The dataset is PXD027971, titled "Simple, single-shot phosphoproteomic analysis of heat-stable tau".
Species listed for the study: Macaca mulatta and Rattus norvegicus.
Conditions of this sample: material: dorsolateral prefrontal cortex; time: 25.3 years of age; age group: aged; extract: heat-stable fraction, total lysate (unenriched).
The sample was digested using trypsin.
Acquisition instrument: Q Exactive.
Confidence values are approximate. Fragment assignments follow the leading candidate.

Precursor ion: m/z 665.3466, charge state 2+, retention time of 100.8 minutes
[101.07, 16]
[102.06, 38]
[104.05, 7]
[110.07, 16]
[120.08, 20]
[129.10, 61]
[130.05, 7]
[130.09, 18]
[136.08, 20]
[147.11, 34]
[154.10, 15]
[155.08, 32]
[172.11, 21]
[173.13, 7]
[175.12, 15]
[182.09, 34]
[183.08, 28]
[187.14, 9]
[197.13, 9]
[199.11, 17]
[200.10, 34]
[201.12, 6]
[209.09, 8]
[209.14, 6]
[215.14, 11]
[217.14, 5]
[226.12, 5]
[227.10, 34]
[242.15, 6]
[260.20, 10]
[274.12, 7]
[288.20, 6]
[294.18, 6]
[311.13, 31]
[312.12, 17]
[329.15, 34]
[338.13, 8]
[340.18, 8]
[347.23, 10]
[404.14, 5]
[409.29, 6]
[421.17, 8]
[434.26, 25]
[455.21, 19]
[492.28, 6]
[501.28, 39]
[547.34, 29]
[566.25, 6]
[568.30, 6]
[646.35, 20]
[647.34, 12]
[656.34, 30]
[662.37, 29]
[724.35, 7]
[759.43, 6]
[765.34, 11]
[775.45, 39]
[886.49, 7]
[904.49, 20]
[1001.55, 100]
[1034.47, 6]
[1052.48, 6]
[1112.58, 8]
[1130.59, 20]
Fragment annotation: 147.11: y1, 260.20: y2, 347.23: y3, 434.26: y4, 547.34: y5, 662.37: y6, 775.45: y7, 904.49: y8, 1001.55: y9, 501.28: y9++, 1130.59: y10, 200.10: b2, 329.15: b3, 129.10: y1-H2O, 130.09: y1-NH3, 886.49: y8-H2O, 492.28: y9-H2O++, 1112.58: y10-H2O, 182.09: b2-H2O, 183.08: b2-NH3, 311.13: b3-H2O, 312.12: b3-NH3, 765.34: b7-H2O, 101.07: a1, 172.11: a2, 656.34: p-H2O++, 173.13: internal-LS-CO, 199.11: internal-EP-CO, 201.12: internal-LS, 209.09: internal-EP-H2O, 227.10: internal-EP, 340.18: internal-PEL, 455.21: internal-PELD, 568.30: internal-PELDL, 102.06: E immonium
Best candidate: QAEPELDLSSIK
Reliability: 99%
Mods: none; Molecular formula: C57H96N14O22; Calculated monoisotopic mass: 1328.6824 Da; Precursor error: -2.8 ppm; Explained intensity: 74%; Cleavages seen: 10 of 11